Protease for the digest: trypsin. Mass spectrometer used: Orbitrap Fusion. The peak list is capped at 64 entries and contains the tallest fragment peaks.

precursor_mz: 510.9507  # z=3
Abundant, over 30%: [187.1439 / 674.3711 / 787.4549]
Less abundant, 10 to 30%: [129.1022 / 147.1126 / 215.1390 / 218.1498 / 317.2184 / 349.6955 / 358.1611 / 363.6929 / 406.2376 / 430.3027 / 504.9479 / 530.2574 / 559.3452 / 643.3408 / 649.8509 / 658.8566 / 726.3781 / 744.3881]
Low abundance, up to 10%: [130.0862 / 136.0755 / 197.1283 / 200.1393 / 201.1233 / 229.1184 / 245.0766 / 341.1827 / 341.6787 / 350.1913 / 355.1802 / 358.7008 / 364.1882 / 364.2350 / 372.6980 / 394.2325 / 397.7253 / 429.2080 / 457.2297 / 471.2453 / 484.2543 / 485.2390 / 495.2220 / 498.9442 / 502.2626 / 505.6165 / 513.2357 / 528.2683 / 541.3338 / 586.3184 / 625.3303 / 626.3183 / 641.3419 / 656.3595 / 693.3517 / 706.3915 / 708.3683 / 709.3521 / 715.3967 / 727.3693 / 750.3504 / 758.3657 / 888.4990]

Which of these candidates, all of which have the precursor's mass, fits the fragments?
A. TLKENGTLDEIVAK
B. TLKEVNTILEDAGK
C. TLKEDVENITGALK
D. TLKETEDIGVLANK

Choice A (TLKENGTLDEIVAK). How many b and y ions match? 16 for A, 4 for B, 4 for C and 4 for D.

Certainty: confident
Ions assigned: 147.1126 -> y1+; 218.1498 -> y2+; 317.2184 -> y3+; 430.3027 -> y4+; 559.3452 -> y5+; 674.3711 -> y6+; 787.4549 -> y7+; 394.2325 -> y7++; 888.4990 -> y8+; 658.8566 -> y12++; 715.3967 -> y13++; 215.1390 -> b2+; 586.3184 -> b5+; 643.3408 -> b6+; 744.3881 -> b7+; 372.6980 -> b7++; 129.1022 -> y1-H2O+; 130.0862 -> y1-NH3+; 200.1393 -> y2-H2O+; 201.1233 -> y2-NH3+; 541.3338 -> y5-H2O+; 656.3595 -> y6-H2O+; 649.8509 -> y12-H2O++; 706.3915 -> y13-H2O++; 197.1283 -> b2-H2O+; 625.3303 -> b6-H2O+; 626.3183 -> b6-NH3+; 726.3781 -> b7-H2O+; 363.6929 -> b7-H2O++; 364.1882 -> b7-NH3++; 187.1439 -> a2+; 504.9479 -> parent-H2O+++; 229.1184 -> LD internal; 245.0766 -> DE internal; 358.1611 -> LDE internal; 429.2080 -> KENG internal; 457.2297 -> DEIV internal; 471.2453 -> LDEI internal